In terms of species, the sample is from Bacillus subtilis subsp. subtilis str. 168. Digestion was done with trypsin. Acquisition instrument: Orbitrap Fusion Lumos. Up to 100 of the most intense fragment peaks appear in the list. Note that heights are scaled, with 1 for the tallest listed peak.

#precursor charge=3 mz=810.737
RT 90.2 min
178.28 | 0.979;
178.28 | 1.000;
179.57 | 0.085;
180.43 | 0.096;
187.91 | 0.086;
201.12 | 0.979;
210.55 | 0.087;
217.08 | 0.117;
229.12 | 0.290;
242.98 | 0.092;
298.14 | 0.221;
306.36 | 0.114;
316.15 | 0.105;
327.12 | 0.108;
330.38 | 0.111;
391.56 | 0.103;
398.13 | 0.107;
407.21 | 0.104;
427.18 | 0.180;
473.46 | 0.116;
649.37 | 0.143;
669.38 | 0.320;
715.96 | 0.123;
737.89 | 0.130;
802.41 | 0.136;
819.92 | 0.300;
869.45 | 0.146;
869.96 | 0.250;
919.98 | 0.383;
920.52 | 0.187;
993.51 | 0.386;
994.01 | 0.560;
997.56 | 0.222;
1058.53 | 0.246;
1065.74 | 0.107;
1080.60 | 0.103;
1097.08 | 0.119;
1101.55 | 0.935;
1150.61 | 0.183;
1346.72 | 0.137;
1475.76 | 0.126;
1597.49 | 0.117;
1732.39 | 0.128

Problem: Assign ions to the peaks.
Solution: 669.38: y5, 997.56: y8 +TQV, 1346.72: y11 +SYV, 1475.76: y12 +E, 819.92: y13²⁺ +Y, 869.45: y14²⁺ +V, 919.98: y15²⁺ +T, 993.51: y16²⁺ +F, 1101.55: y18²⁺ +SE, 229.12: b2 +DI, 316.15: b3 +S, 298.14: b3-H2O, 427.18: b4-H2O, 201.12: a2, 217.08: int SE, 869.96: y14²⁺ iso1, 994.01: y16²⁺ iso1

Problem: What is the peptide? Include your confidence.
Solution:
- DISEFTVYESYVTQVPLHFR, probability 0.99

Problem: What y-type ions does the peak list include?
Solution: y5, y8, y11, y12, y13, y14, y15, y16 and y18.